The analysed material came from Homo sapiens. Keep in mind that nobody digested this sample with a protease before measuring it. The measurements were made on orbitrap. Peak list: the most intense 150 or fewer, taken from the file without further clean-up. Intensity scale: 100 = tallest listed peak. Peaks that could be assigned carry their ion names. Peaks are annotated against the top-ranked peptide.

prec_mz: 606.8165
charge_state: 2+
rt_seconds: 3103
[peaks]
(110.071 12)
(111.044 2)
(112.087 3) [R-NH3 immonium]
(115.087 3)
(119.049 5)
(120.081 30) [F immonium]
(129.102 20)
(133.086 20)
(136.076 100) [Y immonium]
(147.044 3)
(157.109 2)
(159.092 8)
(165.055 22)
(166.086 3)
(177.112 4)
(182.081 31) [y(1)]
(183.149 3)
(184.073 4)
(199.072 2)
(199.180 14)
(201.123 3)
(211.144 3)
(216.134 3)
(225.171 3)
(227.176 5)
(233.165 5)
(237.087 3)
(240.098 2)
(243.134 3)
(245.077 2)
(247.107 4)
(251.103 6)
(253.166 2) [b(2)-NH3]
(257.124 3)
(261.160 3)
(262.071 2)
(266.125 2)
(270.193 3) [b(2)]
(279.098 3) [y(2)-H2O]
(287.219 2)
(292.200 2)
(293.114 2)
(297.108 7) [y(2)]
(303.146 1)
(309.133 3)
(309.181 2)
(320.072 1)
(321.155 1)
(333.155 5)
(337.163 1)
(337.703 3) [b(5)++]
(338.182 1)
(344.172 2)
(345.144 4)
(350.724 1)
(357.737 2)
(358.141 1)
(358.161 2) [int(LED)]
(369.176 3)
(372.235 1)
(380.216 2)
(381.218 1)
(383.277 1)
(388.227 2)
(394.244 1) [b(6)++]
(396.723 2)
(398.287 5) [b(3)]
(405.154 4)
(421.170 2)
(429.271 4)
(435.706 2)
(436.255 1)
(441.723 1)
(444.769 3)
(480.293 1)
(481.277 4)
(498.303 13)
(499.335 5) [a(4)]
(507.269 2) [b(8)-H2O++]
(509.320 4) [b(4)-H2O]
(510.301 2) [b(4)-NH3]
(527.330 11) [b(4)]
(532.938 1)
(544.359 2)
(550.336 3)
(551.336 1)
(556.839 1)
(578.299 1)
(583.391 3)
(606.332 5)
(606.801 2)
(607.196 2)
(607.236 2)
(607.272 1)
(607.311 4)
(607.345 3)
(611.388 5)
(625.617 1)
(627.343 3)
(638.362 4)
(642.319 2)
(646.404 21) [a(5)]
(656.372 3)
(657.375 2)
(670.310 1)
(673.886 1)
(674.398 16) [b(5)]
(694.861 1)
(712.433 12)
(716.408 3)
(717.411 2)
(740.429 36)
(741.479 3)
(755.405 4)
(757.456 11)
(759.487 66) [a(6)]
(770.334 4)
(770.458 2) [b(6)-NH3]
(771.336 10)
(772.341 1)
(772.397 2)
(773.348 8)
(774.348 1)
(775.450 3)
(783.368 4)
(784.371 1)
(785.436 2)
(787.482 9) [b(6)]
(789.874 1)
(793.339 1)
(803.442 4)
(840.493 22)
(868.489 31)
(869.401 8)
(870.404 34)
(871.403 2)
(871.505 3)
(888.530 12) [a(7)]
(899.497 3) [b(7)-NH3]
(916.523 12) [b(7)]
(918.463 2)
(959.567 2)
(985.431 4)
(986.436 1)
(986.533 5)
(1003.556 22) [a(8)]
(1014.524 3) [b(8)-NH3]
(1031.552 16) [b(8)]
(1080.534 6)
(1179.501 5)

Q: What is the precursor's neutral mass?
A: Neutral mass = 2 × (m/z − 1.00728) = 1211.618 Da.

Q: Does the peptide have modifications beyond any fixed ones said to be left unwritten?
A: Negative.

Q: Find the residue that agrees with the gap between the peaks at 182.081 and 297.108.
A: The gap equals 115.027 and corresponds to aspartate (D), which has a residue mass of 115.027.

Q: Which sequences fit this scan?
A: RLKEFLEDY - 99%